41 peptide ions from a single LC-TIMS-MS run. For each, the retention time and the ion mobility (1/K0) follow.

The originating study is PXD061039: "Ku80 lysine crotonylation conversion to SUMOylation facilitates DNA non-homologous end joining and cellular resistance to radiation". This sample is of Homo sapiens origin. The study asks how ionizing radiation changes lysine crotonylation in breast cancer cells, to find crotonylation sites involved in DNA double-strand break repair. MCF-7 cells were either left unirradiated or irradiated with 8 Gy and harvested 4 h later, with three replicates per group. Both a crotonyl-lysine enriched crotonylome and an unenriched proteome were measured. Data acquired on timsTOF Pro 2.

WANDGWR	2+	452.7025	14.8	0.769
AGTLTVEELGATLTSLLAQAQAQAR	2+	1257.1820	88.5	1.350
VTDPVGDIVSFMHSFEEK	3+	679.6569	82.4	0.937
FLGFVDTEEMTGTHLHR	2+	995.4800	44.5	1.251
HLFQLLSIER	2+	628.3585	49.5	0.958
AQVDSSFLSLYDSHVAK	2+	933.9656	47.4	1.223
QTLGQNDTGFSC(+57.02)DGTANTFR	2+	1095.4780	31.2	1.198
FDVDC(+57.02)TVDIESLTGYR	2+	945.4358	66.7	1.128
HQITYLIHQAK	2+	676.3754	10.0	1.016
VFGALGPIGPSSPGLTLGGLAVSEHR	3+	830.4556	71.4	1.112
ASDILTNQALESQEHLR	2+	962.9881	31.1	1.180
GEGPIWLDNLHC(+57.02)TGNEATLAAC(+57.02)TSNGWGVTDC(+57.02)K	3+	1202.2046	64.4	1.128
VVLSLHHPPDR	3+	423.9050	9.5	0.779
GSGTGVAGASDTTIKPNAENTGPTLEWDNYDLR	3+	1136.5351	51.0	1.084
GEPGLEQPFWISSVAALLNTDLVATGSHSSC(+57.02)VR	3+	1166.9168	88.2	1.288
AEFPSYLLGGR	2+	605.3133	50.3	0.913
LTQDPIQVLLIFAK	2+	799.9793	85.6	1.092
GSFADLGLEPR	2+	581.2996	40.9	0.911
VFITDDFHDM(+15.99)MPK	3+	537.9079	40.7	0.801
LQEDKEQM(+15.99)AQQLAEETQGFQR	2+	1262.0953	28.6	1.295
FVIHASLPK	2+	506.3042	25.5	0.889
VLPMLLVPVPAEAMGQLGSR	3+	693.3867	83.2	0.898
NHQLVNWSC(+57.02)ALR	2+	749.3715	29.9	1.016
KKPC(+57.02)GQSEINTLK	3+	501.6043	2.8	0.789
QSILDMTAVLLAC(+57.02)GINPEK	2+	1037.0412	85.7	1.283
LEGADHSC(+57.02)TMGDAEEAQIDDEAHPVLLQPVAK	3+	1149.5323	44.6	1.239
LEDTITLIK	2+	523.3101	37.8	0.863
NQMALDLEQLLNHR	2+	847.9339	62.2	1.131
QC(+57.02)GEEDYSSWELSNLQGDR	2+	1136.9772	46.6	1.212
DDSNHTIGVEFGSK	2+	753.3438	21.3	1.021
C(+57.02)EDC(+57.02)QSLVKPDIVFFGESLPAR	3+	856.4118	67.5	0.980
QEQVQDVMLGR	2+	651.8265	26.0	0.947
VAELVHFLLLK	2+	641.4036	64.4	0.994
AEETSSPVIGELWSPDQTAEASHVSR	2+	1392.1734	50.1	1.329
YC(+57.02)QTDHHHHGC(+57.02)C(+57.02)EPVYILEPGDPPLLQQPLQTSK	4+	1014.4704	48.2	0.957
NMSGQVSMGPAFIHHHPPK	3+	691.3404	16.0	0.906
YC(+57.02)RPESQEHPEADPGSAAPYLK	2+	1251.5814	17.6	1.248
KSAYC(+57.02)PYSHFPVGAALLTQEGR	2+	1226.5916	53.8	1.336
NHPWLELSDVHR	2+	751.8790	26.5	1.037
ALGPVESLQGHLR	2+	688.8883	29.2	1.021
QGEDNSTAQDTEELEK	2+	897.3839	9.8	1.077